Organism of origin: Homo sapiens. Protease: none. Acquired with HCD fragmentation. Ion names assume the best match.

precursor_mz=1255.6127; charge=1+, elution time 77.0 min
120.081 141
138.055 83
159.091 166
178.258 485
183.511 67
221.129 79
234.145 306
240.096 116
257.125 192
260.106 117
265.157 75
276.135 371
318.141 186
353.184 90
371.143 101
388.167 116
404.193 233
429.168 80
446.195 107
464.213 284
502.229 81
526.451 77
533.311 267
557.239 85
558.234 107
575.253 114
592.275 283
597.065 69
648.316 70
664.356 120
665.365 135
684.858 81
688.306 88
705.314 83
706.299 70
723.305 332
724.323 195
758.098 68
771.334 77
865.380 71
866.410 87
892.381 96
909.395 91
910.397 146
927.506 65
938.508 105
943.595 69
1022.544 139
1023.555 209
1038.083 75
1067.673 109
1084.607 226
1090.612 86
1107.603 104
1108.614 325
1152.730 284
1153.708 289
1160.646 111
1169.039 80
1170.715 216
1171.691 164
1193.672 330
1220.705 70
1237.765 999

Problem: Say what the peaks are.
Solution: 120.081 imm F | 159.091 imm W | 234.145 y2 | 388.167 int(QQM) | 404.193 int(FQQ) | 464.213 b4 | 533.311 y4 | 575.253 b5-17 | 592.275 b5 | 664.356 y5 | 705.314 b6-18 | 706.299 b6-17 | 723.305 b6 | 892.381 b7-17 | 909.395 b7

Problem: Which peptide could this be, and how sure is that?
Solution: STFQQMWISK (secure, 99%)